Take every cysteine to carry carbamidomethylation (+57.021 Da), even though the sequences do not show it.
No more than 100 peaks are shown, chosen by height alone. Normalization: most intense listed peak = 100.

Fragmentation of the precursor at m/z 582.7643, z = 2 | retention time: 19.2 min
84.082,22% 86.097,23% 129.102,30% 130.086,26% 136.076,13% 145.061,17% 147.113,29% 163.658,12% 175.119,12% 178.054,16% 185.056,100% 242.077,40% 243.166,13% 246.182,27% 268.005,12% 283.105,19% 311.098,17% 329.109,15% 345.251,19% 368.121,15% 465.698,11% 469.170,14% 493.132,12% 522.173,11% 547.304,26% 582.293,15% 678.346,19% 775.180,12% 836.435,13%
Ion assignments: 185.056 = b2, 242.077 = b3, 129.102 = y1-H2O, 147.113 = y1, 246.182 = y2, 547.304 = y5, 130.086 = y1-NH3, 84.082 = imm. K-NH3, 345.251 = y3, 678.346 = y6, 311.098 = b4-H2O, 145.061 = internal-GS, 368.121 = b5-H2O, 329.109 = b4, 469.170 = b6-H2O
Peptide: SN(-nh3)GSGTMSDVVK
Confidence: likely, 75%
Measured neutral mass: 1163.514 Da

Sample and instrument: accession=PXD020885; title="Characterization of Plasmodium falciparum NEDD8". In terms of species, the sample is from Saccharomyces cerevisiae. The sample: strain: BY4741; material: anti-HA immunoprecipitate of cell lysate; genotype: rub1 deletion expressing HA-tagged yeast Rub1; treatment: anti-HA immunoprecipitation; medium: YPD; extract: in-gel tryptic digest. Cleaved with trypsin. MS instrument: Q Exactive HF | fragmentation: HCD.